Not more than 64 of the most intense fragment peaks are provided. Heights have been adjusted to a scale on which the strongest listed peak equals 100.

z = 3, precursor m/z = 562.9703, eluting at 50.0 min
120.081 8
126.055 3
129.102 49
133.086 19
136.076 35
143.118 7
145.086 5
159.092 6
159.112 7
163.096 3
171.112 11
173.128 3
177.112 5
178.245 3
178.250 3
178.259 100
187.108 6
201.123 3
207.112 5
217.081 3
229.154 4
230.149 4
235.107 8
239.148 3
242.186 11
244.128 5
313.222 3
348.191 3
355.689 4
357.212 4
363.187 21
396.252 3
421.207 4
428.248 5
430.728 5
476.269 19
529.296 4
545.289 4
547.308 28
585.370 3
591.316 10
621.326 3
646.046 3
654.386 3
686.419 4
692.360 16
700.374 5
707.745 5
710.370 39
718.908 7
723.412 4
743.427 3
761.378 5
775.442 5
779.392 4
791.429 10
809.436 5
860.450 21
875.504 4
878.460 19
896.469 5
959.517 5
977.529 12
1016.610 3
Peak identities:
m/z 136.076: Y immonium
m/z 143.118: a2
m/z 159.112: internal-VS-28
m/z 171.112: b2
m/z 187.108: internal-VS
m/z 207.112: internal-YA-28
m/z 217.081: y2-18
m/z 230.149: internal-TK
m/z 235.107: internal-YA
m/z 242.186: internal-LK
m/z 244.128: internal-KD
m/z 313.222: internal-ALK
m/z 348.191: internal-YAL
m/z 355.689: y6^2
m/z 357.212: internal-LKD
m/z 363.187: y3
m/z 421.207: internal-KYE
m/z 428.248: internal-ALKD
m/z 430.728: b8-18^2
m/z 476.269: y4
m/z 529.296: y5-18
m/z 547.308: y5
m/z 692.360: b6
m/z 710.370: y6
m/z 791.429: b7
m/z 809.436: y7
m/z 860.450: b8-18
m/z 878.460: b8
m/z 896.469: y8
m/z 959.517: b9-18
m/z 977.529: b9
Peptide: VATKYEVSVYALKDT
How sure: 99%
Modified residues: none; Formula: C77H123N17O25; Theoretical neutral mass: 1685.8876 Da; Error: +0.9 ppm; Bonds covered: 8 of 14; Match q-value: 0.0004; From protein: Fibronectin (FN1, P02751); Taxon: Homo sapiens; Observed mass: 1685.889 Da; Residues the ladder does not order: V1-A2, T3-E6, K13-T15

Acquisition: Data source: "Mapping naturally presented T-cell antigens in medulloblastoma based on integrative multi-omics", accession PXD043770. Species sampled: Homo sapiens. The sample: material: brain tumor tissue; clinical group: medulloblastoma; extract: HLA class II immunoprecipitation (Tü39 and L243). Proteolytic digestion was not part of the sample preparation. The instrument was Orbitrap Fusion Lumos, and the fragmentation method was HCD.